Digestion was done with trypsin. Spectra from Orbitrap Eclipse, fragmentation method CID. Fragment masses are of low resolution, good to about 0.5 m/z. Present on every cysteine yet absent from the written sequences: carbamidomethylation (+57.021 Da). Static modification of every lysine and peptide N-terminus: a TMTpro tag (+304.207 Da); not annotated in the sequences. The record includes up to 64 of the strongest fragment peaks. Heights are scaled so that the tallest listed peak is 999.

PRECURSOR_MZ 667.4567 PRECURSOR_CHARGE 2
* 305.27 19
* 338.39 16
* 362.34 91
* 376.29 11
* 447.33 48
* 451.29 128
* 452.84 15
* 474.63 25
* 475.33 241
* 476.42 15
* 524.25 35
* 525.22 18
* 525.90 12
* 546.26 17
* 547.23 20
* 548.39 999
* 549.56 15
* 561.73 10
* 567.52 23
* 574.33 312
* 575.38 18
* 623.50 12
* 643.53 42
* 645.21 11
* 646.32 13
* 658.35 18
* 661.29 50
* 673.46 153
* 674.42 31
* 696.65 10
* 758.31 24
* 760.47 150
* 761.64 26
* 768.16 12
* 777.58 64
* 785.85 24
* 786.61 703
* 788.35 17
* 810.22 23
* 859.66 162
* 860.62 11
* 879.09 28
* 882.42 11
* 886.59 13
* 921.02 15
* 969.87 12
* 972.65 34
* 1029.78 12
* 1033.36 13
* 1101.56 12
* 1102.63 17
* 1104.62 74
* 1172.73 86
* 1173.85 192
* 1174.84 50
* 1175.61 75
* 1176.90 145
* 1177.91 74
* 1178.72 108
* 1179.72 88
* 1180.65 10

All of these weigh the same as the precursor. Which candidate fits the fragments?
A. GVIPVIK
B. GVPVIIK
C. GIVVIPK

C
How many b and y ions match? 5 for A, 3 for B and 11 for C.

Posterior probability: 95%
Peaks accounted for: y1 = 451.29; y2 = 548.39; y3 = 661.29; y4 = 760.47; y5 = 859.66; y6 = 972.65; b1 = 362.34; b2 = 475.33; b3 = 574.33; b4 = 673.46; b5 = 786.61; y3-H2O = 643.53; a2 = 447.33; b2 isotope = 476.42; y2 isotope = 549.56; b3 isotope = 575.38; b4 isotope = 674.42; y4 isotope = 761.64; y5 isotope = 860.62